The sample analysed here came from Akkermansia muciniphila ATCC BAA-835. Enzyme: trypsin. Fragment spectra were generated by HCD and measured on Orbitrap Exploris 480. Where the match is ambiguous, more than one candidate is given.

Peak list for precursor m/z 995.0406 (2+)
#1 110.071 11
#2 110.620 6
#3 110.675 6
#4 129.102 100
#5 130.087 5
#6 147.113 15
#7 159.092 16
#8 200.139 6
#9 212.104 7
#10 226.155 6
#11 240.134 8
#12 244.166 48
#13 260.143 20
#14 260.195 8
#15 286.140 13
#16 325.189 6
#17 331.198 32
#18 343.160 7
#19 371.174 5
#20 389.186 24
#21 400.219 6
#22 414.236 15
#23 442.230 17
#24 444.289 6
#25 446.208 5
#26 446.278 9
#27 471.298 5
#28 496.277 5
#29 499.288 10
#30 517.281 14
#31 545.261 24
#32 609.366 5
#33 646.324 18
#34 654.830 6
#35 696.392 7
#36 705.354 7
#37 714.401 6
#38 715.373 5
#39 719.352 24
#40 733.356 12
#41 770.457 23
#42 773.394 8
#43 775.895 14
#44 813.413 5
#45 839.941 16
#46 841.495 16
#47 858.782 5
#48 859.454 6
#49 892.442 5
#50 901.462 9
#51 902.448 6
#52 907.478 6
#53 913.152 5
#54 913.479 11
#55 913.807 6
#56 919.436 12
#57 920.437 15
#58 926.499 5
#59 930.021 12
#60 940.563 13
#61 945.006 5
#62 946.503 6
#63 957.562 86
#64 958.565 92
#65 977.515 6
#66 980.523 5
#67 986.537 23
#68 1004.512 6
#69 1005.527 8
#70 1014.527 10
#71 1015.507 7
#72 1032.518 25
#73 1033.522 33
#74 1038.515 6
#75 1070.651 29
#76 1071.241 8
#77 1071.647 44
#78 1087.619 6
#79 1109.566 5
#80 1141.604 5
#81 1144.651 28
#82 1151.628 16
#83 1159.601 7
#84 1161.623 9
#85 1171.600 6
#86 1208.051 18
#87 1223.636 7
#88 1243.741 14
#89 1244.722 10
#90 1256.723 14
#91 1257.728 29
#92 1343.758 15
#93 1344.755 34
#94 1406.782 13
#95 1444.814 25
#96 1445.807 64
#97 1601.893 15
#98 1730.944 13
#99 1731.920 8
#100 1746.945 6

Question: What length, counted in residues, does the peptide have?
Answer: Residue count: 18.

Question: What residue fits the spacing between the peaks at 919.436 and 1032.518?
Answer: Gap: 113.082 | Match: leucine or isoleucine (L/I) | Residue mass: 113.084

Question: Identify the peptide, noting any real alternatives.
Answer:
1) MKEGVTSWLPTTLTLSPK - firm, 99%

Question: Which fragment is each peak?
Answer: y1 147.113; y2 244.166; y3 331.198; y9 957.562; y10 1070.651; y11 1256.723; y12 1343.758; y13 1444.814; b2 260.143; b3 389.186; b4 446.208; b6 646.324; b7 733.356; b8 919.436; b9 1032.518; y1-H2O 129.102; y1-NH3 130.087; y2-H2O 226.155; b3-H2O 371.174; b17-NH3++ 913.479; precursor-NH3++ 986.537; int(EGV) 286.140; int(KEGV) 414.236; immonium W 159.092; y9 M+1 958.565
Probable second peptide in the scan: KAAEVGQELSASHELKPIAQETQKYVGFVAPNLWIK [z=4] - b2 200.139; y2 260.195; b4 400.219; y3 446.278; b5 499.288; y6 770.457; b8 813.413; y7 841.495; b9 926.499; y8 940.563; y10 1144.651; b12 1171.600; y12 1406.782